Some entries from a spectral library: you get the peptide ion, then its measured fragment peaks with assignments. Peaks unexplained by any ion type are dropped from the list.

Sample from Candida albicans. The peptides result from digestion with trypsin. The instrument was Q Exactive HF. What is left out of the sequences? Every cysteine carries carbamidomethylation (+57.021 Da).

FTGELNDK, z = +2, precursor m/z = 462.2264
(120.081,1.00) <immonium F>
(129.102,0.20) <y1-18>
(130.086,0.08) <y1-17>
(147.113,0.12) <y1>
(221.128,0.48) <a2>
(249.123,0.12) <b2>
(262.140,0.09) <y2>
(359.156,0.08) <y3-17>
(376.183,0.25) <y3>
(489.267,0.24) <y4>
(618.308,0.07) <y5>
(675.330,0.97) <y6>
(776.377,0.60) <y7>
Estimated probability: 0.99